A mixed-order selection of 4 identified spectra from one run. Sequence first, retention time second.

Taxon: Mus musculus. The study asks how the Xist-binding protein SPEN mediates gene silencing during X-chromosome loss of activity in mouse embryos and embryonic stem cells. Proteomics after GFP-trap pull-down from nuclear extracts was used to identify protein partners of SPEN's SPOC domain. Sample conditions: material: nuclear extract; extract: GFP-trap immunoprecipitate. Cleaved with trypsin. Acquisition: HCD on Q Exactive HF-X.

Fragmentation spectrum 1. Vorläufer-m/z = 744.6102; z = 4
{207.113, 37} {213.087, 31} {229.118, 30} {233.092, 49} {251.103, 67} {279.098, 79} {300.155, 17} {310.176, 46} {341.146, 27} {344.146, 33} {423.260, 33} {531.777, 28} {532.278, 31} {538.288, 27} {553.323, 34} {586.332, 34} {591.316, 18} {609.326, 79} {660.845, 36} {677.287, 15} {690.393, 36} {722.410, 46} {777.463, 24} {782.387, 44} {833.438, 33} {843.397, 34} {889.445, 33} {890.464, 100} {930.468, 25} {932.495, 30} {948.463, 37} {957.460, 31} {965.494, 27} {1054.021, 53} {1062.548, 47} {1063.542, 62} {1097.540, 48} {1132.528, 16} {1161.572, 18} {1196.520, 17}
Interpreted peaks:
- 213.087: internal PD
- 229.118: internal DL
- 251.103: a(2)+
- 279.098: b(2)+
- 300.155: internal LAD
- 310.176: y(2)+
- 341.146: internal PDQ
- 344.146: internal DLD
- 423.260: y(3)+
- 531.777: y(9)++
- 532.278: y(9)++ isotope
- 538.288: y(4)+
- 591.316: y(5)-H2O+
- 609.326: y(5)+
- 722.410: y(6)+
- 833.438: y(7)-NH3+
- 890.464: y(15)++
- 965.494: y(8)+
- 1054.021: y(18)++
- 1062.548: y(9)+
- 1063.542: y(9)+ isotope
- 1097.540: y(19)++
- 1196.520: b(10)+
Peptide: YDLDFKSPDDPSRYITPDQLADLYK [99%]
Retention time: 82.0 min

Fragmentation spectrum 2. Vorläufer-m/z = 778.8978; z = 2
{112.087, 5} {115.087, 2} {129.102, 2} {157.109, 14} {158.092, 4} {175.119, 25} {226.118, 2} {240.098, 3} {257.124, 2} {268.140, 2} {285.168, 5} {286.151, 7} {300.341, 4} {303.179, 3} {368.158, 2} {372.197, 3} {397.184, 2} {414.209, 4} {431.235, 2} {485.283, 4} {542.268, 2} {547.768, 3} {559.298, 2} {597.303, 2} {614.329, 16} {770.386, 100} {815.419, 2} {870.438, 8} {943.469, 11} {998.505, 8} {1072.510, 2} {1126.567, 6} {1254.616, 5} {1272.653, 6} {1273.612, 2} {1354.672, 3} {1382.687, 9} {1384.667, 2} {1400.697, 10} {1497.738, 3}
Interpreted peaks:
- 112.087: imm R-NH3
- 157.109: y(1)-H2O+
- 158.092: y(1)-NH3+
- 175.119: y(1)+
- 257.124: internal QQ
- 268.140: b(2)-NH3+
- 285.168: b(2)+
- 286.151: y(2)-NH3+
- 303.179: y(2)+
- 372.197: b(3)+
- 414.209: y(3)-NH3+
- 431.235: y(3)+
- 485.283: b(4)+
- 542.268: y(4)-NH3+
- 559.298: y(4)+
- 597.303: b(5)-NH3+
- 614.329: b(5)+
- 770.386: precursor-NH3++
- 815.419: y(6)+
- 870.438: b(7)+
- 943.469: y(7)+
- 998.505: b(8)+
- 1072.510: y(8)+
- 1126.567: b(9)+
- 1254.616: b(10)+
- 1272.653: y(10)+
- 1382.687: b(11)+
- 1400.697: y(11)+
Peptide: RQSLEQQQQQQR [99%]
Retention time: 17.6 min

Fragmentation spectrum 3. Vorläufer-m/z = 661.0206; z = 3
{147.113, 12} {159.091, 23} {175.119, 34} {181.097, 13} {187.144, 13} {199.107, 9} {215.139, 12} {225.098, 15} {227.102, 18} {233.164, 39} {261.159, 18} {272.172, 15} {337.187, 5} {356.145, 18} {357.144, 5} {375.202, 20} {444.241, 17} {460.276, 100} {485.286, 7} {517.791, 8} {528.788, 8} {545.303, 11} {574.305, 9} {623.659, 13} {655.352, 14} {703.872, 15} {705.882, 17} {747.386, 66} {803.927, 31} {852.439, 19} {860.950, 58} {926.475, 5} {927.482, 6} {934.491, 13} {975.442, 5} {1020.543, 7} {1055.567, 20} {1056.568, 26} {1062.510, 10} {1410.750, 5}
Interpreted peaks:
- 175.119: y(1)+
- 233.164: a(2)+
- 261.159: b(2)+
- 375.202: b(3)+
- 460.276: y(7)++
- 517.791: y(8)++
- 574.305: y(14)+++
- 703.872: y(11)++
- 747.386: y(12)++
- 803.927: y(13)++
- 852.439: y(14)-NH3++
- 860.950: y(14)++
- 934.491: y(15)++
- 1062.510: b(9)+
Peptide: LFNLSKEDDVRQYVVR [99%]
Retention time: 54.9 min

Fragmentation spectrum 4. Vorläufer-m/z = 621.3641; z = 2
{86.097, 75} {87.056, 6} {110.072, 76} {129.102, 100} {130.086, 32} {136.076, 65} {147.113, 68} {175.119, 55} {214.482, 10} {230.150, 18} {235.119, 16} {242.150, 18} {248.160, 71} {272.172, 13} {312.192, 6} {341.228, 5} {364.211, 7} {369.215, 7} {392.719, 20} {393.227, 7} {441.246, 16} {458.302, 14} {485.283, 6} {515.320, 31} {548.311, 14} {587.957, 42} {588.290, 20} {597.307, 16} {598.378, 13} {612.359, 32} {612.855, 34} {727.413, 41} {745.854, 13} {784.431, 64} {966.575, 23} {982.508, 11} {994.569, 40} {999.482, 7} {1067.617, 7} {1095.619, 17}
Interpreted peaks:
- 86.097: imm L/I
- 129.102: y(1)-H2O+
- 130.086: y(1)-NH3+
- 147.113: y(1)+
- 230.150: y(2)-H2O+
- 248.160: y(2)+
- 312.192: internal PLT
- 341.228: b(3)+
- 364.211: b(7)++
- 369.215: internal GPLT
- 392.719: b(8)++
- 441.246: b(9)++
- 458.302: y(4)+
- 485.283: b(5)+
- 515.320: y(5)+
- 548.311: b(11)++
- 612.359: precursor-H2O++
- 612.855: precursor-NH3++
- 727.413: b(7)+
- 784.431: b(8)+
- 966.575: a(10)+
- 994.569: b(10)+
- 1067.617: y(11)-H2O+
- 1095.619: b(11)+
Peptide: RAISGLEGPLTK [99%]
Retention time: 36.3 min